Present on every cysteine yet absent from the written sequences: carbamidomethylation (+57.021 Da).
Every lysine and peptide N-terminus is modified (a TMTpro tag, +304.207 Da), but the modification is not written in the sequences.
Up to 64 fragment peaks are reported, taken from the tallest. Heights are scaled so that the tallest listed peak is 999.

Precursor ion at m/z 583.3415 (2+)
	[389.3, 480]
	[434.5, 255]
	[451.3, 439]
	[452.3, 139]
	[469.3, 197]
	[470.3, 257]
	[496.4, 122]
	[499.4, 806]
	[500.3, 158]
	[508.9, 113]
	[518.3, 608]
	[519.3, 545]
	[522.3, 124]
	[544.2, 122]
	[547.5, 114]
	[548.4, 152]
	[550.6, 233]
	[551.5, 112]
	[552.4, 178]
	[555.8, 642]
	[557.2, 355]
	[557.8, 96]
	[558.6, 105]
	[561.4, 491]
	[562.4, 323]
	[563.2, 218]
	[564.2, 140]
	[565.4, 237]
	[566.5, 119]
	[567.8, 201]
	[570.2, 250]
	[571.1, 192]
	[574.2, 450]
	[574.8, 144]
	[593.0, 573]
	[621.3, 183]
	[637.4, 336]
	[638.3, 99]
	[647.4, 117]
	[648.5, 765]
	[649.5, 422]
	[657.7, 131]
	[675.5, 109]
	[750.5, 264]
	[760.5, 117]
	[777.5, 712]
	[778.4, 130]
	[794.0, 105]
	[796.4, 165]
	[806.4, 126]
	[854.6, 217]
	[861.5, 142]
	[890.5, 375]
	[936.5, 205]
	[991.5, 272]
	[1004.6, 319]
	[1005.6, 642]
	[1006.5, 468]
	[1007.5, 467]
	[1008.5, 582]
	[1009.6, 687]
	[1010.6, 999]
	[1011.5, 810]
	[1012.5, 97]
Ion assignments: 389.3 y3, 518.3 y4, 574.2 parent-H2O(2+), 647.4 y5, 648.5 b3, 649.5 b3 iso1, 760.5 y6, 777.5 b4, 778.4 b4 iso1, 890.5 b5, 991.5 b6
Candidate sequences: {"TIEELTR": "99%"}
Modifications: only the fixed ones | Calculated mass: 1164.6675 Da | Error: +0.8 ppm | Share of listed intensity explained: 23% | Bond coverage: 6 of 6 | Precursor neutral mass: 1164.668 Da

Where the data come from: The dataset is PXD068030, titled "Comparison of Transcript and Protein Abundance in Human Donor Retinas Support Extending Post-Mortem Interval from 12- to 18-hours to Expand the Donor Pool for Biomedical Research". Material from Homo sapiens was analysed. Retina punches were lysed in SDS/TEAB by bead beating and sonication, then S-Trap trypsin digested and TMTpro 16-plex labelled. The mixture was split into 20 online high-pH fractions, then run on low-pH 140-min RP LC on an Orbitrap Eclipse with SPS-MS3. Conditions of this sample: material: retina (macular punch inferior to fovea); mixed in multiplex: post-mortem interval 12 h and 18 h, 7 donors; fraction: high pH fraction 21% acetonitrile. Digested with trypsin. MS/MS on Orbitrap Eclipse, fragmentation by CID. Fragment tolerance: 0.5 m/z.